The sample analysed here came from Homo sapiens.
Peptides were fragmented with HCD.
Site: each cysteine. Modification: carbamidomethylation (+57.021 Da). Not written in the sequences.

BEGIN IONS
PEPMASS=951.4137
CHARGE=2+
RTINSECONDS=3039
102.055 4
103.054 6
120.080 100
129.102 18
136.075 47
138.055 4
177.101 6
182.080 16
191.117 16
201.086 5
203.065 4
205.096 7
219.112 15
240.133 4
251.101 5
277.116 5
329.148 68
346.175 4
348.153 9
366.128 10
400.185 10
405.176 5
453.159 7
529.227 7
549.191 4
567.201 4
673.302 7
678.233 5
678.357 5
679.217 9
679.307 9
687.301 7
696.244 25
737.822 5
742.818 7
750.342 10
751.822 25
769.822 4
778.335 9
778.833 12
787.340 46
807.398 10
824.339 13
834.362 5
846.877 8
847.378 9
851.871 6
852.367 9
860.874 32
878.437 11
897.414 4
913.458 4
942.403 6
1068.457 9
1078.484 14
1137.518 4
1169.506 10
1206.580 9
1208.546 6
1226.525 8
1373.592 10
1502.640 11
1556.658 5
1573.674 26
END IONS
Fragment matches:
imm. F	120.08
y2+	329.15
imm. Y	136.08
b14++	787.34
b15++	860.87
b14+	1573.67
b13++	751.82
b6+	696.24
int AF-CO	191.12
y1+	182.08
int AF	219.11
y9+	1078.48
b7+	824.34
b14-NH3++	778.83
b13+	1502.64
b10+	1169.51
b12+	1373.59
y3+	400.19
b3+	366.13
b9+	1068.46
b14-H2O++	778.34
b15-NH3++	852.37
y10+	1206.58
b6-NH3+	679.22
int PFTGFE	679.31
int FEA	348.15
b11+	1226.53
y4+	529.23
b12++	687.30
b13-H2O++	742.82
b4+	453.16
int GF	205.10
int GF-CO	177.10
b15-H2O++	851.87
precursor-H2O++	942.40
b6-H2O+	678.23
int EA	201.09
int FE	277.12
y7+	834.36
int YS	251.10
int GFEA	405.18
b14-NH3+	1556.66
b5-H2O+	549.19
int PFT	346.18
b2+	203.07
b5+	567.20
imm. E	102.06
Ranking:
1) SDYSNEKPFTGFEAFY	0.99
PTMs: none
Chemical formula: C89H116N18O29
Theoretical neutral mass: 1900.8156 Da
Mass error: -1.4 ppm
Matched intensity: 85%
Organism: Homo sapiens
Neutral mass: 1900.813 Da
Residues whose order the peaks leave open: S1-D2, P8-F9